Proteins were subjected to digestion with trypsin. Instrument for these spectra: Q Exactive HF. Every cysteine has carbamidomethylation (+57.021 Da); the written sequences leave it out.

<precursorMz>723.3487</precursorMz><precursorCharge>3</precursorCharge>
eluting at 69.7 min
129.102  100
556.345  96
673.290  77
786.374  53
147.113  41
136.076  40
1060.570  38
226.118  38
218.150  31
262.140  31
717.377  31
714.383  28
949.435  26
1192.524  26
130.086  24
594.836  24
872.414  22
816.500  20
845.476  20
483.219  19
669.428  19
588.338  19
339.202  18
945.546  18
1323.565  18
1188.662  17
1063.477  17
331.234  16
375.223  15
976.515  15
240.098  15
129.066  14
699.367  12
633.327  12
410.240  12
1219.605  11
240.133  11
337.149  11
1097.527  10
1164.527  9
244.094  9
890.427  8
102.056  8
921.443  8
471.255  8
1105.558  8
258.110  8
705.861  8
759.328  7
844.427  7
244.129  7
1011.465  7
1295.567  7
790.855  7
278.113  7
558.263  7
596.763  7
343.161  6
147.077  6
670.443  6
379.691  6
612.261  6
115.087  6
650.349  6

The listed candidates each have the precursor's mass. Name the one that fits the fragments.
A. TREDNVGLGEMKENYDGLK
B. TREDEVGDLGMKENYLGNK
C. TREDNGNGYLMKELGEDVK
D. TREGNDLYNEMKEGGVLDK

Choose D, TREGNDLYNEMKEGGVLDK. Ion matches (b and y): 3 for A, 2 for B, 4 for C and 20 for D.

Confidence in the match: 99%
Ions assigned: y1-H2O (129.102); b6 (673.290); b7 (786.374); y1 (147.113); Imm-Y (136.076); y2 (262.140); y7 (717.377); b8 (949.435); b10 (1192.524); y1-NH3 (130.086); y8 (845.476); y6 (588.338); b11 (1323.565); b9 (1063.477); y3 (375.223); y9 (976.515); y7-H2O (699.367); y11 (1219.605); b6^2 (337.149); a10 (1164.527); internal-NE (244.094); Imm-E (102.056); a8 (921.443); y10 (1105.558); y2-H2O (244.129); b18^2 (1011.465); a11 (1295.567); b13^2 (790.855); internal-YN (278.113); b5 (558.263); b10^2 (596.763); internal-NDL (343.161)
Probably mixed in: EQKDEFLPQIAK [z=2] - y2 (218.150); b2 (258.110); y3 (331.234); y5 (556.345); y6 (669.428); y7 (816.500); b7 (890.427); y8 (945.546); y9 (1060.570); y10 (1188.662)